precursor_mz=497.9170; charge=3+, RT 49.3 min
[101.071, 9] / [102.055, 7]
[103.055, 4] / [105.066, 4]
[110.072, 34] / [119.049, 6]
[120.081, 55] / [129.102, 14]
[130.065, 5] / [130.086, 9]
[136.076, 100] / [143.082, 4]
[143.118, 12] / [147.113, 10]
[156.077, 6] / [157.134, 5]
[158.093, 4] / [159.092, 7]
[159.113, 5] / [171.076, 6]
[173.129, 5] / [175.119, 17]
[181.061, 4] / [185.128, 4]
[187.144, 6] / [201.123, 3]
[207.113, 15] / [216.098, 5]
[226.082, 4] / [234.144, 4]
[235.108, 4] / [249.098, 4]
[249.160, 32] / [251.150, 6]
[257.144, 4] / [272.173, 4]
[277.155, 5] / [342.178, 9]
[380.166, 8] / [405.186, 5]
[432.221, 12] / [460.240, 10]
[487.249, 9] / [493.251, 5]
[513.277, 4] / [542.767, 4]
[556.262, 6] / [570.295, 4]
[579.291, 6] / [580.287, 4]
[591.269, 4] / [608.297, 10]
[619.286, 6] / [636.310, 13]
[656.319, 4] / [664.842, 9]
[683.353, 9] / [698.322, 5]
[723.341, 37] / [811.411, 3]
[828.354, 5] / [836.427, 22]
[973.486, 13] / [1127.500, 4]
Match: YLNQHLSGFGAER
Chance of being right: 99%
Modified residues: none; Share of listed intensity explained: 66%; Source protein: Acyl-CoA dehydrogenase family member 11 (ACAD11, Q709F0); Protein positions: 28-40
Fragment annotation:
[101.071, 9] imm. Q / [102.055, 7] imm. E
[103.055, 4] ? / [105.066, 4] ?
[110.072, 34] imm. H / [119.049, 6] ?
[120.081, 55] imm. F / [129.102, 14] ?
[130.065, 5] ? / [130.086, 9] ?
[136.076, 100] imm. Y / [143.082, 4] ?
[143.118, 12] ? / [147.113, 10] ?
[156.077, 6] ? / [157.134, 5] ?
[158.093, 4] y1-NH3 / [159.092, 7] ?
[159.113, 5] ? / [171.076, 6] ?
[173.129, 5] int LS-CO / [175.119, 17] y1
[181.061, 4] ? / [185.128, 4] ?
[187.144, 6] ? / [201.123, 3] int LS
[207.113, 15] ? / [216.098, 5] ?
[226.082, 4] ? / [234.144, 4] ?
[235.108, 4] ? / [249.098, 4] ?
[249.160, 32] a2 / [251.150, 6] int HL
[257.144, 4] ? / [272.173, 4] ?
[277.155, 5] b2 / [342.178, 9] ?
[380.166, 8] int NQH / [405.186, 5] ?
[432.221, 12] y4 / [460.240, 10] ?
[487.249, 9] y9^2+ / [493.251, 5] int LNQH
[513.277, 4] ? / [542.767, 4] y10-NH3^2+
[556.262, 6] ? / [570.295, 4] ?
[579.291, 6] y5 / [580.287, 4] ?
[591.269, 4] ? / [608.297, 10] y11^2+
[619.286, 6] y6-NH3 / [636.310, 13] y6
[656.319, 4] b5 / [664.842, 9] y12^2+
[683.353, 9] ? / [698.322, 5] ?
[723.341, 37] y7 / [811.411, 3] ?
[828.354, 5] ? / [836.427, 22] y8
[973.486, 13] y9 / [1127.500, 4] ?

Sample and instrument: Species: Homo sapiens. Sample details: method: Q Exactive, LC-MS/MS. The experiment used HCD for fragmentation.